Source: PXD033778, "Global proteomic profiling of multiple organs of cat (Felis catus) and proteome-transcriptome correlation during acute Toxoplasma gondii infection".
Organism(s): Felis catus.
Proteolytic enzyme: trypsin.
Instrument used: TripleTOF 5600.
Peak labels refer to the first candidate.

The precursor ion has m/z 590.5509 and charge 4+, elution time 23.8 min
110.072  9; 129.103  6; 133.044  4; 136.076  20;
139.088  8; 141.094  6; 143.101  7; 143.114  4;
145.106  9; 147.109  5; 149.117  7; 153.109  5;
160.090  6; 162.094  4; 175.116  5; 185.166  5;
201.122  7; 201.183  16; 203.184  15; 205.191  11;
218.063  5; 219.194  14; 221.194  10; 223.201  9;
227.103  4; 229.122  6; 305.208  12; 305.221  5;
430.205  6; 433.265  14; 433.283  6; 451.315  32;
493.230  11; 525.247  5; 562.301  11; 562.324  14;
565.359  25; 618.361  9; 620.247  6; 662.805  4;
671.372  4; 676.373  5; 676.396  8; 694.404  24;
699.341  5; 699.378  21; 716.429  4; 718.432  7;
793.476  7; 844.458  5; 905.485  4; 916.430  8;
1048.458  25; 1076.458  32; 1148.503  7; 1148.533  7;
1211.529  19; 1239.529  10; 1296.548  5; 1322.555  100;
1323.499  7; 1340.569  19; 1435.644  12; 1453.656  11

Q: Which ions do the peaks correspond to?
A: b(8)-H2O 1322.555; y(1) 451.315; b(6) 1076.458; a(6) 1048.458; y(2) 565.359; y(3) 694.404; b(3) 699.378; imm Y 136.076; b(8) 1340.569; a(7) 1211.529; b(2) 562.324; b(1) 433.265; b(9)-H2O 1435.644; b(9) 1453.656; b(7) 1239.529; imm H 110.072; y(3)-H2O 676.396; b(5) 916.430; y(4) 793.476; b(4)++ 430.205; imm C(cam) 133.044; a(3) 671.372

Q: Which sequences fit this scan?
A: (+304.21)-QEHC(+57.02)GC(+57.02)YTLLVENK(+304.21), probability 0.99